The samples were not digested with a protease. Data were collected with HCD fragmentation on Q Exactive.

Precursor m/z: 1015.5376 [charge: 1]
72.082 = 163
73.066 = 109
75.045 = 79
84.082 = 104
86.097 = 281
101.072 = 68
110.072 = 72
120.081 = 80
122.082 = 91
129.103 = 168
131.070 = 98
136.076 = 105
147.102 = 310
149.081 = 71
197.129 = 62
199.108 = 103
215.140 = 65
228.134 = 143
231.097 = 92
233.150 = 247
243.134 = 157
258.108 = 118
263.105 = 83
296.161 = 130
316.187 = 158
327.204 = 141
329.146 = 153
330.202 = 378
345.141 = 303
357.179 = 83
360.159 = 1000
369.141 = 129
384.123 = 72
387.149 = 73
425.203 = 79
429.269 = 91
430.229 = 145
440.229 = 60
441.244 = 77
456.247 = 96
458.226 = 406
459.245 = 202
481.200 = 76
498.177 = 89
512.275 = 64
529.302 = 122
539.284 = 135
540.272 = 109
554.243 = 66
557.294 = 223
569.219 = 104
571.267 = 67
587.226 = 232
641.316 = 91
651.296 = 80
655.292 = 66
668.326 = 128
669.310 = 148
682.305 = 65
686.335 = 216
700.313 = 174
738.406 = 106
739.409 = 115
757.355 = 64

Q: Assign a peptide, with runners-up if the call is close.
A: TENLVEPTL
Probability: 90%

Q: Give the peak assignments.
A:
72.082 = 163 [V immonium]
73.066 = 109 [?]
75.045 = 79 [?]
84.082 = 104 [?]
86.097 = 281 [L/I immonium]
101.072 = 68 [?]
110.072 = 72 [?]
120.081 = 80 [?]
122.082 = 91 [?]
129.103 = 168 [?]
131.070 = 98 [?]
136.076 = 105 [?]
147.102 = 310 [?]
149.081 = 71 [?]
197.129 = 62 [?]
199.108 = 103 [?]
215.140 = 65 [y2-H2O]
228.134 = 143 [?]
231.097 = 92 [b2]
233.150 = 247 [y2]
243.134 = 157 [?]
258.108 = 118 [?]
263.105 = 83 [?]
296.161 = 130 [?]
316.187 = 158 [?]
327.204 = 141 [internal NLV]
329.146 = 153 [?]
330.202 = 378 [y3]
345.141 = 303 [b3]
357.179 = 83 [internal ENL]
360.159 = 1000 [?]
369.141 = 129 [?]
384.123 = 72 [?]
387.149 = 73 [?]
425.203 = 79 [?]
429.269 = 91 [?]
430.229 = 145 [a4]
440.229 = 60 [?]
441.244 = 77 [?]
456.247 = 96 [internal ENLV]
458.226 = 406 [b4]
459.245 = 202 [y4]
481.200 = 76 [?]
498.177 = 89 [?]
512.275 = 64 [?]
529.302 = 122 [a5]
539.284 = 135 [b5-H2O]
540.272 = 109 [b5-NH3]
554.243 = 66 [?]
557.294 = 223 [b5]
569.219 = 104 [?]
571.267 = 67 [?]
587.226 = 232 [?]
641.316 = 91 [?]
651.296 = 80 [?]
655.292 = 66 [?]
668.326 = 128 [b6-H2O]
669.310 = 148 [b6-NH3]
682.305 = 65 [?]
686.335 = 216 [b6]
700.313 = 174 [?]
738.406 = 106 [?]
739.409 = 115 [?]
757.355 = 64 [?]

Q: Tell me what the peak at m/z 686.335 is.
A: m/z 686.335 = b6; the first 6 residues (TENLVE), charge 1+.

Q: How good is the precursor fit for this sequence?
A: m/z (calc) = 1015.5306; error = +6.9 ppm.

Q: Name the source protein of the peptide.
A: Bridge-like lipid transfer protein family member 2 (BLTP2, Q14667), residues 258 to 266.

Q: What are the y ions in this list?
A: y2, y3 and y4.